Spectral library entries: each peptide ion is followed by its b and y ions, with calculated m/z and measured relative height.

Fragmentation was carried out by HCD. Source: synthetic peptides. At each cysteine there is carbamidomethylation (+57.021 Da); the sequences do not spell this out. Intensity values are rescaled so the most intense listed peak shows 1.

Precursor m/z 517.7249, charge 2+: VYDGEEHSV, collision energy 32
263.139   0.15 b2
342.177   0.34 y3
378.166   0.04 b3
471.220   0.11 y4
600.262   0.02 y5
657.284   0.35 y6
772.311   1.00 y7
917.364   0.10 b8
935.374   0.51 y8

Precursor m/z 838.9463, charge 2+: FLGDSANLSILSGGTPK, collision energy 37
147.113   0.12 y1
244.166   1.00 y2
261.160   0.44 b2
318.181   0.10 b3
345.213   0.12 y3
402.235   0.06 y4
433.208   0.11 b4
459.256   0.31 y5
520.240   0.03 b5
546.288   0.59 y6
591.277   0.03 b6
659.372   0.53 y7
705.320   0.04 b7
772.456   0.22 y8
818.404   0.02 b8
859.488   0.62 y9
972.572   0.23 y10
1086.615   0.23 y11
1157.652   0.10 y12
1244.684   0.12 y13
1359.711   0.04 y14
1416.733   0.20 y15

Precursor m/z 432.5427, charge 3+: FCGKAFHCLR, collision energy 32
175.119   0.28 y1
288.203   0.15 y2
293.150   0.30 y4++
308.106   0.10 b2
356.168   0.06 b6++
365.128   0.01 b3
366.684   0.13 y5++
402.203   0.23 y6++
448.234   0.73 y3
466.250   0.23 y7++
493.223   0.02 b4
494.761   0.60 y8++
564.260   0.08 b5
574.776   0.75 y9++
585.293   0.81 y4
732.361   0.79 y5
803.398   1.00 y6
931.493   0.06 y7
988.515   0.03 y8

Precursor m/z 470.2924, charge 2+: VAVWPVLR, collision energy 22
171.113   0.37 b2
175.119   0.01 y1
242.666   0.03 y4++
270.181   0.27 b3
335.705   0.12 y5++
385.240   0.24 y6++
387.271   0.01 y3
420.758   0.02 y7++
456.261   0.13 b4
484.324   1.00 y4
670.404   0.62 y5
769.472   0.32 y6
840.509   0.10 y7

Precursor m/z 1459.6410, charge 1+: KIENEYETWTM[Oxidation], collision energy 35
166.053   0.12 y1
242.186   0.09 b2
267.101   0.49 y2
371.229   0.31 b3
453.180   0.19 y3
485.272   0.18 b4
554.228   0.13 y4
614.314   0.63 b5
683.271   0.04 y5
777.378   0.71 b6
846.334   0.04 y6
906.420   1.00 b7
1007.468   0.69 b8
1193.547   0.46 b9
1294.595   0.18 b10

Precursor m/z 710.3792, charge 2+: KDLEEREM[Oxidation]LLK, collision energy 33
147.113   0.93 y1
244.129   0.40 b2
260.197   0.67 y2
357.213   0.13 b3
373.281   0.20 y3
486.256   0.13 b4
520.316   0.07 y4
524.242   0.53 b8++
580.784   1.00 b9++
588.818   0.80 y9++
615.298   0.13 b5
637.326   0.80 b10++
646.332   0.40 y10++
771.400   0.07 b6
805.460   0.13 y6
900.442   0.20 b7
934.503   0.20 y7
1047.478   0.13 b8
1063.545   0.13 y8
1160.562   0.27 b9
1176.629   0.27 y9
1273.646   0.33 b10
1291.656   0.27 y10